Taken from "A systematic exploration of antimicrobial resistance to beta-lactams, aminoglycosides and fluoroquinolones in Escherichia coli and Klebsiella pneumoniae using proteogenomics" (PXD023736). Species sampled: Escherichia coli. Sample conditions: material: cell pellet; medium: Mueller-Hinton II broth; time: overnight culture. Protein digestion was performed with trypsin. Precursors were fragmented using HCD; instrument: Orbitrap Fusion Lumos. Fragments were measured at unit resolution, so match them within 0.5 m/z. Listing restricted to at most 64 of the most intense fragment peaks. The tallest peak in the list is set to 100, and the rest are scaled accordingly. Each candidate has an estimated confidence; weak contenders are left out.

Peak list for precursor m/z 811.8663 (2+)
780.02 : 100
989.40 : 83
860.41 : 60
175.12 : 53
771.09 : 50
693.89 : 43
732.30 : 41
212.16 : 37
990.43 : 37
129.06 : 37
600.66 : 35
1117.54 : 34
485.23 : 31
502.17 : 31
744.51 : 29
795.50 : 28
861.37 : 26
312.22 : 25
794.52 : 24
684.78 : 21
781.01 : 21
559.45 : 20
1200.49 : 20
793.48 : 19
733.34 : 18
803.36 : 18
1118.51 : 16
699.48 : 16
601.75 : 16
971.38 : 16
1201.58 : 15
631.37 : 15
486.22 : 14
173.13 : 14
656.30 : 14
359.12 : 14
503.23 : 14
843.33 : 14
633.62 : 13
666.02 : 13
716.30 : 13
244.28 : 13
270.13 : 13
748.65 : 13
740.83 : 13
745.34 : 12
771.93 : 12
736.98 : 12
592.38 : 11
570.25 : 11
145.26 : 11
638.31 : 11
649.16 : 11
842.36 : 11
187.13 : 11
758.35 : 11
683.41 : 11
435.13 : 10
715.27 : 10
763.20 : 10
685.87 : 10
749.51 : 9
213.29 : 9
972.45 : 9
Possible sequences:
  ATGEM(ox)KEQTEW(kyn)HR	90%
Modifications: oxidation on M5 and oxidation to kynurenine on W11
Chemical formula: C66H103N21O25S
Error: +1.6 ppm
Bonds covered: 10 of 12
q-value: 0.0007
Residues whose order the peaks leave open: A1-T2, G3-E4
Ions assigned:
780.02 : 100 <?>
989.40 : 83 <y7>
860.41 : 60 <y6>
175.12 : 53 <y1>
771.09 : 50 <?>
693.89 : 43 <?>
732.30 : 41 <y5>
212.16 : 37 <b3-18>
990.43 : 37 <y7 iso1>
129.06 : 37 <?>
600.66 : 35 <?>
1117.54 : 34 <y8>
485.23 : 31 <y3-17>
502.17 : 31 <y3>
744.51 : 29 <?>
795.50 : 28 <?>
861.37 : 26 <y6 iso1>
312.22 : 25 <y2>
794.52 : 24 <?>
684.78 : 21 <?>
781.01 : 21 <?>
559.45 : 20 <y8^2>
1200.49 : 20 <?>
793.48 : 19 <?>
733.34 : 18 <y5 iso1>
803.36 : 18 <?>
1118.51 : 16 <y8 iso1>
699.48 : 16 <?>
601.75 : 16 <?>
971.38 : 16 <?>
1201.58 : 15 <?>
631.37 : 15 <y4>
486.22 : 14 <?>
173.13 : 14 <b2>
656.30 : 14 <b11^2>
359.12 : 14 <b4>
503.23 : 14 <y3 iso1>
843.33 : 14 <y6-17>
633.62 : 13 <?>
666.02 : 13 <?>
716.30 : 13 <?>
244.28 : 13 <?>
270.13 : 13 <?>
748.65 : 13 <?>
740.83 : 13 <?>
745.34 : 12 <?>
771.93 : 12 <?>
736.98 : 12 <?>
592.38 : 11 <?>
570.25 : 11 <?>
145.26 : 11 <?>
638.31 : 11 <?>
649.16 : 11 <?>
842.36 : 11 <y6-18>
187.13 : 11 <?>
758.35 : 11 <?>
683.41 : 11 <?>
435.13 : 10 <?>
715.27 : 10 <?>
763.20 : 10 <b7>
685.87 : 10 <?>
749.51 : 9 <?>
213.29 : 9 <?>
972.45 : 9 <?>